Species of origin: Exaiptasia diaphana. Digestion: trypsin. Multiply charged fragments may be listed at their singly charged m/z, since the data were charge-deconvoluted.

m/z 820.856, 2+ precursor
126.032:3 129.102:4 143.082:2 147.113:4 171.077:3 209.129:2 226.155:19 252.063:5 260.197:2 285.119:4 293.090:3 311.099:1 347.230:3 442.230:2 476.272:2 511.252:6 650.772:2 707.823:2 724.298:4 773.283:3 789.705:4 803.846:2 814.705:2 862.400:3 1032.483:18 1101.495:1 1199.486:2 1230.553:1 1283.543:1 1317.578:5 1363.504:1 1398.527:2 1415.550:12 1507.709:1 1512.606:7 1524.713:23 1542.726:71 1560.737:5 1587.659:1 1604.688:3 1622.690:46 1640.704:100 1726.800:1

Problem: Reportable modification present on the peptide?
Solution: Yes, the peptide has phosphorylation on S5.

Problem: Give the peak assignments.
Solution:
m/z 147.11: y1+ +K
m/z 260.20: y2+ +I
m/z 347.23: y3+ +S
m/z 476.27: y4+ +E
m/z 1032.48: y9+
m/z 1199.49: y10+ +S[Phospho]
m/z 1415.55: y12+ +SE
m/z 1512.61: y13+ +P
m/z 226.16: b2+ +KP
m/z 442.23: b4+ +SE
m/z 129.10: y1-H2O+
m/z 1230.55: y11-H3PO4+
m/z 1317.58: y12-H3PO4+
m/z 1398.53: y12-NH3+
m/z 707.82: y13-H3PO4++
m/z 209.13: b2-NH3+
m/z 511.25: b5-H3PO4+
m/z 1283.54: b12-H3PO4+
m/z 1363.50: b12-H2O+
m/z 1640.70: parent+

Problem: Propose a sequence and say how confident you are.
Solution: KPSES[Phospho]PDQSEESIK 0.99

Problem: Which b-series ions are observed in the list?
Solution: b2 and b4.